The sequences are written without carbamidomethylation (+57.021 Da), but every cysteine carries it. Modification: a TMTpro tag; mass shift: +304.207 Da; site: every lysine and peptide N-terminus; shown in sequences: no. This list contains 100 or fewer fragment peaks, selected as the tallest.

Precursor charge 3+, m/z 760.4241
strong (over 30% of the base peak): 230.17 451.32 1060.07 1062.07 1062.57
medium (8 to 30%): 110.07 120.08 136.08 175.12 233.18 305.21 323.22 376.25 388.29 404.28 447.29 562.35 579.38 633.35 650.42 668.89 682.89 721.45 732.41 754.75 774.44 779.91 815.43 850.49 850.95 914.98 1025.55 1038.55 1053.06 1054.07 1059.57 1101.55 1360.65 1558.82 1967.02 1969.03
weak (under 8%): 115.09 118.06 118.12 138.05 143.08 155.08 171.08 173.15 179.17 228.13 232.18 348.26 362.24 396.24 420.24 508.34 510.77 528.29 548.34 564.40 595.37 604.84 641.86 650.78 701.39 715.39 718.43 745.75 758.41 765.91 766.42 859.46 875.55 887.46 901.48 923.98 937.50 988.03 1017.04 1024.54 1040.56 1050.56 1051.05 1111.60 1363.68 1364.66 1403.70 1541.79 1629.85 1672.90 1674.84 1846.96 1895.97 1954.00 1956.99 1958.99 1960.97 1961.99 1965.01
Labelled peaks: y1 = 451.32; y2 = 579.38; y3 = 650.42; y4 = 721.45; y5 = 850.49; y7 = 1111.60; b1 = 376.25; b2 = 447.29; b3 = 548.34; b5++ = 396.24; b7++ = 528.29; b9++ = 641.86; b10++ = 715.39; b11 = 1558.82; b11++ = 779.91; b12 = 1629.85; b12++ = 815.43; b13++ = 850.95; b14++ = 914.98; y2-NH3 = 562.35; b5-NH3 = 774.44; b6-NH3 = 937.50; b7-NH3 = 1038.55; b11-NH3 = 1541.79; a1 = 348.26; p-NH3+++ = 754.75; imm(F) = 120.08; imm(Y) = 136.08; tag ion = 305.21
Best hit: AATSRYTLNFEAAQK
Assignment confidence: 99%
Molecular formula: C89[13C]14H165N23[15N]4O30
Intensity explained: 31%
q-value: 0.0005
Organism: Homo sapiens
Neutral mass: 2278.250 Da
Order taken from the database: S4-R5, Y6-T7

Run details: The origin of the sample is Homo sapiens. The digesting enzyme was trypsin. Acquisition: HCD on Orbitrap Exploris 480.